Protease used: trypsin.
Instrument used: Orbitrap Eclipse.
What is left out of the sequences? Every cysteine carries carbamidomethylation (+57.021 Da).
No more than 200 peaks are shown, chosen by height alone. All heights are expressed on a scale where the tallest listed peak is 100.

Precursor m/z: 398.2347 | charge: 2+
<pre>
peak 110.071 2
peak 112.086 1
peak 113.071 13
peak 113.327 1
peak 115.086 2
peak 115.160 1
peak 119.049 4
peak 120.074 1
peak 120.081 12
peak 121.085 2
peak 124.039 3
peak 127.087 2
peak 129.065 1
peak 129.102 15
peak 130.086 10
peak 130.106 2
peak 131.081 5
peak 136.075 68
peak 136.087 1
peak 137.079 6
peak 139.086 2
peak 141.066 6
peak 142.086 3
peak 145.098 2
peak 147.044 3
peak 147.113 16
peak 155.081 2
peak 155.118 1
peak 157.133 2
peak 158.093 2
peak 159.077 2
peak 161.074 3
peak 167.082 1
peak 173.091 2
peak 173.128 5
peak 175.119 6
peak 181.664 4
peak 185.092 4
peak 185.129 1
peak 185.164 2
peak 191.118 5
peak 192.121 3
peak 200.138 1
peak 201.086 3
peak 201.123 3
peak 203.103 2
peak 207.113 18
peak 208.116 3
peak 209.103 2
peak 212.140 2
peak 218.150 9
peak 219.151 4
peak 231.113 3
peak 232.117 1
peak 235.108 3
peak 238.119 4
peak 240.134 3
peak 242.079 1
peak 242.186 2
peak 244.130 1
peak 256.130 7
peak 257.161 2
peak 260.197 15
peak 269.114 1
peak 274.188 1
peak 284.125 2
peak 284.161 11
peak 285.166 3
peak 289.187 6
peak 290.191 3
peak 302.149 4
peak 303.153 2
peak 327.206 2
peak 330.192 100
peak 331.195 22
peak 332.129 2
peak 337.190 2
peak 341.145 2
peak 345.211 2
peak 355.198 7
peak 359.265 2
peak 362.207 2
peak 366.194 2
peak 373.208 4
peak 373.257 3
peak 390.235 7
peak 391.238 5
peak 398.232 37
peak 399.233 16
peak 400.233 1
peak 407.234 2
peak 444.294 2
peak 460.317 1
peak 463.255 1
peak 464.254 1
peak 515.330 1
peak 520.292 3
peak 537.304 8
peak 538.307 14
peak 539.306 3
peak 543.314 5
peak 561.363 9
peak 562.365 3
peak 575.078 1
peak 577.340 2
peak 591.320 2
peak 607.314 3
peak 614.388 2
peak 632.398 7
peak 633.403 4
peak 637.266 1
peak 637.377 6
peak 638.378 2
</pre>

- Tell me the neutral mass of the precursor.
  Taking the proton mass 1.00728 off the m/z and then multiplying by 2 gives 794.455 Da.

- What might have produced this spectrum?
  YATTVIK
Match probability: 99%
Also possible: none in contention

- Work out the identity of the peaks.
  147.113 = y1; 260.197 = y2; 359.265 = y3; 460.317 = y4; 561.363 = y5; 632.398 = y6; 235.108 = b2; 129.102 = y1-H2O; 130.086 = y1-NH3; 242.186 = y2-H2O; 614.388 = y6-H2O; 207.113 = a2; 398.232 = precursor^2; 373.208 = ATTV internal; 136.075 = imm. Y; 130.106 = y1-H2O iso1; 137.079 = imm. Y iso1; 208.116 = a2 iso1; 562.365 = y5 iso1; 633.403 = y6 iso1